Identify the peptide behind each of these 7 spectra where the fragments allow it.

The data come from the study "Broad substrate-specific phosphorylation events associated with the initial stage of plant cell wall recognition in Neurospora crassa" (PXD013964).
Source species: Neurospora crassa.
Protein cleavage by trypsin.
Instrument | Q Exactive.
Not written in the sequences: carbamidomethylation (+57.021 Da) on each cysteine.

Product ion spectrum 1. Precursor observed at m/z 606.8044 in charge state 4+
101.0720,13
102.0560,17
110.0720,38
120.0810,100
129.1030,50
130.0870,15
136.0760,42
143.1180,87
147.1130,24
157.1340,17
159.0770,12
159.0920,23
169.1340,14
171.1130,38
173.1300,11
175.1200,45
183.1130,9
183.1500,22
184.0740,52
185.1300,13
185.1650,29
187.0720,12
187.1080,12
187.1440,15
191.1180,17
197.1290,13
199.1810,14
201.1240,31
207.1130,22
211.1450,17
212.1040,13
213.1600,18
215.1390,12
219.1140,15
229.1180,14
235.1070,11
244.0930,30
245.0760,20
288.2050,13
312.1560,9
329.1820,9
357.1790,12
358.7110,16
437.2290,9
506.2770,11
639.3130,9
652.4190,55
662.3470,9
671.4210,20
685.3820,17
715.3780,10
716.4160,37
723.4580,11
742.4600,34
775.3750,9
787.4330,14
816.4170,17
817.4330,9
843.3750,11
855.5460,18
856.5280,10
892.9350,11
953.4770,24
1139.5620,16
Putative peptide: GLEDIISFSSVHWHMGPLGWR
Confidence: probable
Molecular formula: C112H162N30O29S
Precursor mass error: +1.7 ppm
Bonds covered: 7 of 20
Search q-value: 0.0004
Protein: Glutathione S-transferase omega-like 2 (NCU04368, Q7RWR2)
Residues: 142-162
Protein's organism: Neurospora crassa
Labelled peaks:
101.0720,13 = ?
102.0560,17 = immonium E
110.0720,38 = immonium H
120.0810,100 = immonium F
129.1030,50 = ?
130.0870,15 = ?
136.0760,42 = ?
143.1180,87 = a2
147.1130,24 = ?
157.1340,17 = ?
159.0770,12 = ?
159.0920,23 = immonium W
169.1340,14 = ?
171.1130,38 = b2
173.1300,11 = ?
175.1200,45 = y1
183.1130,9 = ?
183.1500,22 = ?
184.0740,52 = ?
185.1300,13 = ?
185.1650,29 = ?
187.0720,12 = ?
187.1080,12 = ?
187.1440,15 = ?
191.1180,17 = ?
197.1290,13 = ?
199.1810,14 = ?
201.1240,31 = ?
207.1130,22 = ?
211.1450,17 = ?
212.1040,13 = ?
213.1600,18 = ?
215.1390,12 = ?
219.1140,15 = ?
229.1180,14 = ?
235.1070,11 = ?
244.0930,30 = ?
245.0760,20 = ?
288.2050,13 = ?
312.1560,9 = ?
329.1820,9 = ?
357.1790,12 = ?
358.7110,16 = ?
437.2290,9 = ?
506.2770,11 = ?
639.3130,9 = ?
652.4190,55 = ?
662.3470,9 = ?
671.4210,20 = ?
685.3820,17 = y6
715.3780,10 = ?
716.4160,37 = ?
723.4580,11 = ?
742.4600,34 = ?
775.3750,9 = y13^2
787.4330,14 = ?
816.4170,17 = y7
817.4330,9 = ?
843.3750,11 = ?
855.5460,18 = ?
856.5280,10 = ?
892.9350,11 = ?
953.4770,24 = y8
1139.5620,16 = y9

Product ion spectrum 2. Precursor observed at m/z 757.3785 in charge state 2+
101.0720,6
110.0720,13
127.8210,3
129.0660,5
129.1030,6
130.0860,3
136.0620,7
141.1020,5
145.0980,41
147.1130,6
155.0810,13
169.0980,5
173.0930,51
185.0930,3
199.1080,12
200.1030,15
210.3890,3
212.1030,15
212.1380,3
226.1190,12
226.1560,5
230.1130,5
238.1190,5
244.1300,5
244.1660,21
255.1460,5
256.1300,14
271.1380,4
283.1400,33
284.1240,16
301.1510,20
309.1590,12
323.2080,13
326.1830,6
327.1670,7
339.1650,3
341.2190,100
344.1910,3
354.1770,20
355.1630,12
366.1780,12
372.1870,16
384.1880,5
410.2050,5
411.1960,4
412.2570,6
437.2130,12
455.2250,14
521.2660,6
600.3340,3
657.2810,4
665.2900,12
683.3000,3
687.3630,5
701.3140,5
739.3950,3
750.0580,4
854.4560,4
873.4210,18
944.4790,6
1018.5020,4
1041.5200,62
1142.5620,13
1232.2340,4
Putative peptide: TAAGATPADASTSAPPK
Confidence: secure
Molecular formula: C63H104N18O25
Precursor mass error: +0.3 ppm
Bonds covered: 13 of 16
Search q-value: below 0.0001
Protein: DnaJ domain-containing protein (NCU06052, Q7S4Z8)
Residues: 148-164
Protein's organism: Neurospora crassa
Labelled peaks:
101.0720,6 = int AG-CO
110.0720,13 = ?
127.8210,3 = ?
129.0660,5 = int AG
129.1030,6 = y1-H2O
130.0860,3 = y1-NH3
136.0620,7 = ?
141.1020,5 = int PA-CO
145.0980,41 = a2
147.1130,6 = y1
155.0810,13 = b2-H2O
169.0980,5 = int PA
173.0930,51 = b2
185.0930,3 = ?
199.1080,12 = int TP
200.1030,15 = int AAG
210.3890,3 = ?
212.1030,15 = int GAT-H2O
212.1380,3 = ?
226.1190,12 = b3-H2O
226.1560,5 = y2-H2O
230.1130,5 = int GAT
238.1190,5 = int SAP-H2O
244.1300,5 = b3
244.1660,21 = y2
255.1460,5 = ?
256.1300,14 = int SAP
271.1380,4 = int AAGA
283.1400,33 = b4-H2O
284.1240,16 = int PAD
301.1510,20 = b4
309.1590,12 = ?
323.2080,13 = y3-H2O
326.1830,6 = ?
327.1670,7 = int GATP
339.1650,3 = ?
341.2190,100 = y3
344.1910,3 = a5
354.1770,20 = b5-H2O
355.1630,12 = int PADA
366.1780,12 = ?
372.1870,16 = b5
384.1880,5 = ?
410.2050,5 = ?
411.1960,4 = ?
412.2570,6 = y4
437.2130,12 = y9^2
455.2250,14 = b6-H2O
521.2660,6 = y11^2
600.3340,3 = y6
657.2810,4 = ?
665.2900,12 = ?
683.3000,3 = ?
687.3630,5 = y7
701.3140,5 = ?
739.3950,3 = ?
750.0580,4 = ?
854.4560,4 = ?
873.4210,18 = y9
944.4790,6 = y10
1018.5020,4 = ?
1041.5200,62 = y11
1142.5620,13 = y12
1232.2340,4 = ?

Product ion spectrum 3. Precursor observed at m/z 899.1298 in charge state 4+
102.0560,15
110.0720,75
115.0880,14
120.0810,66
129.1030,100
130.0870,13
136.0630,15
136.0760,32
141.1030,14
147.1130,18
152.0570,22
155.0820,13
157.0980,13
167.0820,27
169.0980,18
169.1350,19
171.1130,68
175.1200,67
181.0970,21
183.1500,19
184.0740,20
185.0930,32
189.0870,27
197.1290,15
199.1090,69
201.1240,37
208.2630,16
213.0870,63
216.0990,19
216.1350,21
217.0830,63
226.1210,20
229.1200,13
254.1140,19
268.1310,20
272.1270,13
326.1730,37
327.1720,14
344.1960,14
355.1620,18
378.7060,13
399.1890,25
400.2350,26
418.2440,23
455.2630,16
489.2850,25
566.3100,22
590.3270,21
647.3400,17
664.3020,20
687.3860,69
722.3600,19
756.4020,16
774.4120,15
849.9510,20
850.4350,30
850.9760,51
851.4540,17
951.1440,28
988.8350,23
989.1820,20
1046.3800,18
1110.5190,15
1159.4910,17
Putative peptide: TPSSPSLNHDFFSDMSTHTNNSSTM(+15.99)S(+79.97)PTAGSVR
Confidence: outside chance
Close rivals: TPSS(+79.97)PSLNHDFFSDMSTHTNNSSTM(+15.99)SPTAGSVR (outside chance); TPSSPSLNHDFFSDMSTHTNNSS(+79.97)TM(+15.99)SPTAGSVR (outside chance); TPS(+79.97)SPSLNHDFFSDMSTHTNNSSTM(+15.99)SPTAGSVR (outside chance)
The doubt is over which residue is modified.
Labelled peaks (first sequence):
102.0560,15 = ?
110.0720,75 = immonium H
115.0880,14 = ?
120.0810,66 = immonium F
129.1030,100 = ?
130.0870,13 = ?
136.0630,15 = ?
136.0760,32 = ?
141.1030,14 = ?
147.1130,18 = ?
152.0570,22 = ?
155.0820,13 = ?
157.0980,13 = ?
167.0820,27 = ?
169.0980,18 = ?
169.1350,19 = ?
171.1130,68 = a2
175.1200,67 = y1
181.0970,21 = b2-H2O
183.1500,19 = ?
184.0740,20 = ?
185.0930,32 = ?
189.0870,27 = ?
197.1290,15 = ?
199.1090,69 = b2
201.1240,37 = ?
208.2630,16 = ?
213.0870,63 = ?
216.0990,19 = int AGS
216.1350,21 = ?
217.0830,63 = ?
226.1210,20 = ?
229.1200,13 = ?
254.1140,19 = int PSS-H2O
268.1310,20 = b3-H2O
272.1270,13 = int PSS
326.1730,37 = ?
327.1720,14 = ?
344.1960,14 = y7^2
355.1620,18 = b4-H2O
378.7060,13 = y8-H3PO4^2
399.1890,25 = ?
400.2350,26 = y4-H2O
418.2440,23 = y4
455.2630,16 = ?
489.2850,25 = y5
566.3100,22 = ?
590.3270,21 = y6
647.3400,17 = ?
664.3020,20 = ?
687.3860,69 = y7
722.3600,19 = ?
756.4020,16 = y8-H3PO4
774.4120,15 = ?
849.9510,20 = ?
850.4350,30 = ?
850.9760,51 = ?
851.4540,17 = ?
951.1440,28 = ?
988.8350,23 = ?
989.1820,20 = ?
1046.3800,18 = ?
1110.5190,15 = ?
1159.4910,17 = b21^2

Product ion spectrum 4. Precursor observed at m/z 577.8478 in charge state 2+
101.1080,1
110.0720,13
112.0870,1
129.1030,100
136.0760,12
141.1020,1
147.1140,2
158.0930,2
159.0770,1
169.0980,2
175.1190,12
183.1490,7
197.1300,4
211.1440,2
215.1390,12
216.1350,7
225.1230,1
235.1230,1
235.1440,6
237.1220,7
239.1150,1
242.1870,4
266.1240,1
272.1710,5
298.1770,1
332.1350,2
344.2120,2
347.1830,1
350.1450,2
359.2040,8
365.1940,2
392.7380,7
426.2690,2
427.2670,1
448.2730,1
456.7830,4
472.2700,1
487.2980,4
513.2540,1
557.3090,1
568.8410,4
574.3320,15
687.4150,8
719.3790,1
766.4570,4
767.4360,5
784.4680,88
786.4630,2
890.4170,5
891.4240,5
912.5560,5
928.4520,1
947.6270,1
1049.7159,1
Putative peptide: ELKPISKPSR
Confidence: secure
Molecular formula: C51H91N15O15
Precursor mass error: -0.7 ppm
Bonds covered: 7 of 9
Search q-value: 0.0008
Protein: Small ribosomal subunit protein uS8m (mrps8, Q7SHF3)
Residues: 94-103
Protein's organism: Neurospora crassa
Labelled peaks:
101.1080,1 = immonium K
110.0720,13 = ?
112.0870,1 = immonium R-NH3
129.1030,100 = ?
136.0760,12 = ?
141.1020,1 = ?
147.1140,2 = ?
158.0930,2 = y1-NH3
159.0770,1 = ?
169.0980,2 = ?
175.1190,12 = y1
183.1490,7 = int PI-CO
197.1300,4 = ?
211.1440,2 = int PI
215.1390,12 = a2
216.1350,7 = int SK
225.1230,1 = b2-H2O
235.1230,1 = ?
235.1440,6 = ?
237.1220,7 = ?
239.1150,1 = ?
242.1870,4 = int LK
266.1240,1 = ?
272.1710,5 = ?
298.1770,1 = int PIS
332.1350,2 = ?
344.2120,2 = y6^2
347.1830,1 = ?
350.1450,2 = ?
359.2040,8 = y3
365.1940,2 = ?
392.7380,7 = y7^2
426.2690,2 = int KPIS
427.2670,1 = ?
448.2730,1 = y8-NH3^2
456.7830,4 = y8^2
472.2700,1 = ?
487.2980,4 = y4
513.2540,1 = ?
557.3090,1 = y5-NH3
568.8410,4 = p-H2O^2
574.3320,15 = y5
687.4150,8 = y6
719.3790,1 = ?
766.4570,4 = y7-H2O
767.4360,5 = y7-NH3
784.4680,88 = y7
786.4630,2 = ?
890.4170,5 = ?
891.4240,5 = ?
912.5560,5 = y8
928.4520,1 = ?
947.6270,1 = ?
1049.7159,1 = ?

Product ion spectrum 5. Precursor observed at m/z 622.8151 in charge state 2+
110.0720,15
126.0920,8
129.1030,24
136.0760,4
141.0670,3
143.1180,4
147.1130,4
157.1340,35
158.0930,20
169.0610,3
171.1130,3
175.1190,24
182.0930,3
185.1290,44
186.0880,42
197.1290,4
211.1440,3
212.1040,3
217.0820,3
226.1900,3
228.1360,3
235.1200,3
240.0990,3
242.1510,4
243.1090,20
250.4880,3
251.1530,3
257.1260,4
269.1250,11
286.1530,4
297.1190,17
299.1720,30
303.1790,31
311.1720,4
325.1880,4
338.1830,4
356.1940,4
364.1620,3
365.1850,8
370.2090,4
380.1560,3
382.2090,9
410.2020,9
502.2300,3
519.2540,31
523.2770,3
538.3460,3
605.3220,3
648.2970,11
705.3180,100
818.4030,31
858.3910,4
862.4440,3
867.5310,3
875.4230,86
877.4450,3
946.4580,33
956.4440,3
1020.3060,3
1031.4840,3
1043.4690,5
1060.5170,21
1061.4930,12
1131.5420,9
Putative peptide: LANAGLGESEQR
Confidence: secure
Molecular formula: C50H85N17O20
Precursor mass error: -0.0 ppm
Bonds covered: 10 of 11
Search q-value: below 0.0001
Protein: Eukaryotic translation initiation factor 3 subunit M (NCU02813, Q7SEK1)
Residues: 401-412
Protein's organism: Neurospora crassa
Labelled peaks:
110.0720,15 = ?
126.0920,8 = ?
129.1030,24 = ?
136.0760,4 = ?
141.0670,3 = ?
143.1180,4 = int GL-CO
147.1130,4 = ?
157.1340,35 = a2
158.0930,20 = y1-NH3
169.0610,3 = ?
171.1130,3 = int GL
175.1190,24 = y1
182.0930,3 = ?
185.1290,44 = b2
186.0880,42 = int AN
197.1290,4 = ?
211.1440,3 = ?
212.1040,3 = ?
217.0820,3 = int ES
226.1900,3 = ?
228.1360,3 = int GLG
235.1200,3 = ?
240.0990,3 = ?
242.1510,4 = int AGL
243.1090,20 = int NAG
250.4880,3 = ?
251.1530,3 = ?
257.1260,4 = int ANA
269.1250,11 = ?
286.1530,4 = y2-NH3
297.1190,17 = ?
299.1720,30 = b3
303.1790,31 = y2
311.1720,4 = ?
325.1880,4 = ?
338.1830,4 = ?
356.1940,4 = int NAGL
364.1620,3 = ?
365.1850,8 = ?
370.2090,4 = b4
380.1560,3 = ?
382.2090,9 = ?
410.2020,9 = b5-NH3
502.2300,3 = y4-NH3
519.2540,31 = y4
523.2770,3 = ?
538.3460,3 = ?
605.3220,3 = ?
648.2970,11 = y5
705.3180,100 = y6
818.4030,31 = y7
858.3910,4 = y8-NH3
862.4440,3 = ?
867.5310,3 = ?
875.4230,86 = y8
877.4450,3 = ?
946.4580,33 = y9
956.4440,3 = ?
1020.3060,3 = ?
1031.4840,3 = ?
1043.4690,5 = y10-NH3
1060.5170,21 = ?
1061.4930,12 = ?
1131.5420,9 = y11

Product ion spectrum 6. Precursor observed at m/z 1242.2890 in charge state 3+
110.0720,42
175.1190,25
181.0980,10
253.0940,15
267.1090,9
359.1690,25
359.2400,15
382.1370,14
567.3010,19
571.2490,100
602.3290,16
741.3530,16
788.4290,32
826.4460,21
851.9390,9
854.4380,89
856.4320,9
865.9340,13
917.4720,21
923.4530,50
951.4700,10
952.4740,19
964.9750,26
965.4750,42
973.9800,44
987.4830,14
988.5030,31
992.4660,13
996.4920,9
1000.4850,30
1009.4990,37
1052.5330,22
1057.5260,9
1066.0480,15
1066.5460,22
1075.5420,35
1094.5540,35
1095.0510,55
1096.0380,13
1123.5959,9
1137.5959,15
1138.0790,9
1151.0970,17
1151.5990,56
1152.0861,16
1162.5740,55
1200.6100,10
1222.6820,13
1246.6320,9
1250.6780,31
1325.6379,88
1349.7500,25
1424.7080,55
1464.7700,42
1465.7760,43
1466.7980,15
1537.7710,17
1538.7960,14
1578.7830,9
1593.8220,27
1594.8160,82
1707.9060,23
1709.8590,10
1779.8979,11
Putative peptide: SDRPDGLLPTVVVDEHDTALGLVYSSAESVNEALR
Confidence: secure
Molecular formula: C160H258N44O58
Precursor mass error: -3.8 ppm
Bonds covered: 26 of 34
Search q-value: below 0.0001
Protein: Histidine biosynthesis trifunctional protein (his-3, P07685)
Residues: 203-237
Protein's organism: Neurospora crassa
Labelled peaks:
110.0720,42 = immonium H
175.1190,25 = y1
181.0980,10 = ?
253.0940,15 = int HD
267.1090,9 = int EH
359.1690,25 = b3
359.2400,15 = y3
382.1370,14 = int DEH
567.3010,19 = b11-H2O^2
571.2490,100 = b5
602.3290,16 = y5
741.3530,16 = b7
788.4290,32 = y7
826.4460,21 = a8
851.9390,9 = ?
854.4380,89 = b8
856.4320,9 = ?
865.9340,13 = b16^2
917.4720,21 = y8
923.4530,50 = b17^2
951.4700,10 = ?
952.4740,19 = ?
964.9750,26 = b18-H2O^2
965.4750,42 = b18-NH3^2
973.9800,44 = b18^2
987.4830,14 = ?
988.5030,31 = y9
992.4660,13 = ?
996.4920,9 = ?
1000.4850,30 = b19-H2O^2
1009.4990,37 = b19^2
1052.5330,22 = b10
1057.5260,9 = y10-H2O
1066.0480,15 = b20^2
1066.5460,22 = y20^2
1075.5420,35 = y10
1094.5540,35 = b21^2
1095.0510,55 = b21^2 M+1
1096.0380,13 = ?
1123.5959,9 = ?
1137.5959,15 = ?
1138.0790,9 = ?
1151.0970,17 = b22^2
1151.5990,56 = b11
1152.0861,16 = ?
1162.5740,55 = y11
1200.6100,10 = b23^2
1222.6820,13 = a12
1246.6320,9 = ?
1250.6780,31 = b12
1325.6379,88 = y12
1349.7500,25 = b13
1424.7080,55 = y13
1464.7700,42 = b14
1465.7760,43 = b14 M+1
1466.7980,15 = ?
1537.7710,17 = y14
1538.7960,14 = ?
1578.7830,9 = ?
1593.8220,27 = b15
1594.8160,82 = y15
1707.9060,23 = y16
1709.8590,10 = ?
1779.8979,11 = ?

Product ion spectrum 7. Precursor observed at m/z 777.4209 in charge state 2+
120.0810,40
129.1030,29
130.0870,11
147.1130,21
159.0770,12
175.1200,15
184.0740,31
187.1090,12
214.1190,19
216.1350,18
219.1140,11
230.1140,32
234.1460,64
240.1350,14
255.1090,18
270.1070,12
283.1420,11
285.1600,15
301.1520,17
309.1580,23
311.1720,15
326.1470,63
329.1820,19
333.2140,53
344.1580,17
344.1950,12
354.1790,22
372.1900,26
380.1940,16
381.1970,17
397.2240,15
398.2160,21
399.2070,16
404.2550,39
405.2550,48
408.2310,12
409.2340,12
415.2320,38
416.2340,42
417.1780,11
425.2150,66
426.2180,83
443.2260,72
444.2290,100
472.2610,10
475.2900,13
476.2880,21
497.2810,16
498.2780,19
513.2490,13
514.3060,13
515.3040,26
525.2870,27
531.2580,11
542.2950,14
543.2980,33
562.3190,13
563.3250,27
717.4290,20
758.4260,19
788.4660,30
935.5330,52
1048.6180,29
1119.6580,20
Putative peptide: ESAFALFASLLSAAR
Confidence: probable
Molecular formula: C71H112N18O21
Precursor mass error: +1.5 ppm
Bonds covered: 6 of 14
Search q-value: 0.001
Protein: Cell wall biogenesis protein Mhp1 (NCU04329, Q1K712)
Residues: 783-797
Protein's organism: Neurospora crassa
Labelled peaks:
120.0810,40 = immonium F
129.1030,29 = ?
130.0870,11 = ?
147.1130,21 = ?
159.0770,12 = ?
175.1200,15 = y1
184.0740,31 = ?
187.1090,12 = ?
214.1190,19 = ?
216.1350,18 = ?
219.1140,11 = ?
230.1140,32 = ?
234.1460,64 = ?
240.1350,14 = ?
255.1090,18 = ?
270.1070,12 = b3-H2O
283.1420,11 = ?
285.1600,15 = ?
301.1520,17 = ?
309.1580,23 = ?
311.1720,15 = ?
326.1470,63 = ?
329.1820,19 = ?
333.2140,53 = ?
344.1580,17 = ?
344.1950,12 = ?
354.1790,22 = ?
372.1900,26 = ?
380.1940,16 = ?
381.1970,17 = ?
397.2240,15 = ?
398.2160,21 = ?
399.2070,16 = ?
404.2550,39 = ?
405.2550,48 = ?
408.2310,12 = ?
409.2340,12 = ?
415.2320,38 = ?
416.2340,42 = ?
417.1780,11 = b4-H2O
425.2150,66 = ?
426.2180,83 = ?
443.2260,72 = ?
444.2290,100 = ?
472.2610,10 = ?
475.2900,13 = ?
476.2880,21 = ?
497.2810,16 = ?
498.2780,19 = ?
513.2490,13 = ?
514.3060,13 = ?
515.3040,26 = ?
525.2870,27 = ?
531.2580,11 = ?
542.2950,14 = ?
543.2980,33 = ?
562.3190,13 = ?
563.3250,27 = ?
717.4290,20 = y7
758.4260,19 = ?
788.4660,30 = y8
935.5330,52 = y9
1048.6180,29 = y10
1119.6580,20 = y11